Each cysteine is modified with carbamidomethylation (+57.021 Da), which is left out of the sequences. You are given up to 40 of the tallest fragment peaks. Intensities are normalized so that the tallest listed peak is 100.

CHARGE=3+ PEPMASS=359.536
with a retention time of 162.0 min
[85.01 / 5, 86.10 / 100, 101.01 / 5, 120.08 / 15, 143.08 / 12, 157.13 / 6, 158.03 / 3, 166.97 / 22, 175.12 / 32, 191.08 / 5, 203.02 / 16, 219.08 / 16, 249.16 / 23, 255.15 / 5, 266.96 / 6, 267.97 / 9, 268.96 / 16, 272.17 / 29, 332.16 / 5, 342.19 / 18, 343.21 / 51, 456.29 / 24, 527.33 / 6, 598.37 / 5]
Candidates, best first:
* SMIFAAIAPR (confidence 99%)
Chemical formula: C49H81N13O12S
Calculated mass: 1075.5848 Da
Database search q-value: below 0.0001
Protein: Recombination-associated protein RdgC (rdgC, Q88M72)
Residues: 124-133
Order not fixed by the main ion series: S1-M2
Marked peaks: immonium L/I = 86.10; y3 = 343.21; y1 = 175.12; y2 = 272.17; y4 = 456.29; b2 = 219.08; immonium F = 120.08; internal AA = 143.08; y5 = 527.33; y6 = 598.37; b3 = 332.16; y2-NH3 = 255.15; a2 = 191.08

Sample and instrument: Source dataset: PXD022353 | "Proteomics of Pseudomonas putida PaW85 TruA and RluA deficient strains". The sample analysed here came from Pseudomonas putida KT2440. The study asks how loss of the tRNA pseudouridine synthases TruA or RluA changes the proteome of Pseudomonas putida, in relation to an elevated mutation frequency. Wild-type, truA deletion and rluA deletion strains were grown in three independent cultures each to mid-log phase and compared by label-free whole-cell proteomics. The sample: strain: PaW85 (KT2440 isogenic); material: whole cells; genotype: rluA deletion; medium: M9 glucose + casamino acids; time: mid-log phase. Proteins were digested with trypsin. Analysis was carried out on LTQ Orbitrap XL.